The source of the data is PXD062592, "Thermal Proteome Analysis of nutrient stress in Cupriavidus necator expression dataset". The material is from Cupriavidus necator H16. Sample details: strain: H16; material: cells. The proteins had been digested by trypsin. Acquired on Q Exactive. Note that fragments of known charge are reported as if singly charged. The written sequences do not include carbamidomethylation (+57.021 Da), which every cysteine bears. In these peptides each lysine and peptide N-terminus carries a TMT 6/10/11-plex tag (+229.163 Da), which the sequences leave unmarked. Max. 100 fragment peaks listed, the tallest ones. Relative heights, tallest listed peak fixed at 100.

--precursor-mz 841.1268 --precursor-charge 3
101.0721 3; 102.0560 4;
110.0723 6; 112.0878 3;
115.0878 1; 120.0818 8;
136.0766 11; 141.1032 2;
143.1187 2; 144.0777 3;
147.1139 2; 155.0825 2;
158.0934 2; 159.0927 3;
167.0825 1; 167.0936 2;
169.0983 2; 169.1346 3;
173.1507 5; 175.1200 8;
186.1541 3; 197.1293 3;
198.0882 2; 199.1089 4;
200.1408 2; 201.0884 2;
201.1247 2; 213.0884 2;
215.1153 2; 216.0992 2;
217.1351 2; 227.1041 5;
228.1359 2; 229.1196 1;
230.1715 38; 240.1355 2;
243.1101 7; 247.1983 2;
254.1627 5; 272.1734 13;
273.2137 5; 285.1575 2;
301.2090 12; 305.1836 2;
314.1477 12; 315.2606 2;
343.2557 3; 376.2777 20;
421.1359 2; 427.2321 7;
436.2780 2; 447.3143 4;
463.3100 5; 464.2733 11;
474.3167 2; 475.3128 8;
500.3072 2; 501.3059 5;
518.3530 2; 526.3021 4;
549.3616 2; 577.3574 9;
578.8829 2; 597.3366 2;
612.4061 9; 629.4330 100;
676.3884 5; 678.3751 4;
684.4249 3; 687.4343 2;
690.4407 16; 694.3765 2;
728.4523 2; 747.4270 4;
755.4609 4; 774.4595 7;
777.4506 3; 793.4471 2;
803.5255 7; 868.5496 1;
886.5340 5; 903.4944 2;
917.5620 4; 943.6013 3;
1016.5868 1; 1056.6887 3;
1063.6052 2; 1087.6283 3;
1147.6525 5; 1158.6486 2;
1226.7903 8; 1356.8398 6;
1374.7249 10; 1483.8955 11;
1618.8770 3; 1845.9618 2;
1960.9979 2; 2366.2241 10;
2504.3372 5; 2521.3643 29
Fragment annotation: 376.2777 y1 +K, 629.4330 y3 +PR, 886.5340 y6 +AAD, 1374.7249 y10, 301.2090 b1 +A, 464.2733 b2 +Y, 577.3574 b3 +I, 690.4407 b4 +L, 803.5255 b5 +L, 917.5620 b6 +N, 1147.6525 b8 +TE, 612.4061 y3-NH3, 273.2137 a1, 436.2780 a2, 549.3616 a3, 2521.3643 precursor, 198.0882 int(NT-H2O), 199.1089 int(EP-CO), 200.1408 int(LN-CO), 213.0884 int(DP), 216.0992 int(NT), 227.1041 int(EP), 228.1359 int(LN), 254.1627 int(PR), 102.0560 imm E, 112.0878 imm R-NH3, 120.0818 imm F, 136.0766 imm Y, 230.1715 whole tag
Match: AYILLNTEPEFDAADPRK
Estimated confidence: firm
Could also be: none found
Calculated monoisotopic mass: 2520.3630 Da
Mass error: -1.7 ppm
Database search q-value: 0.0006
Protein: NADH-quinone oxidoreductase (nuoG, Q0KCS4)
Position in protein: 539-556
Protein's organism: Cupriavidus necator
Measured neutral mass: 2520.359 Da
Stretches of unproven order: T7-E8, P9-D12, A13-D15, P16-R17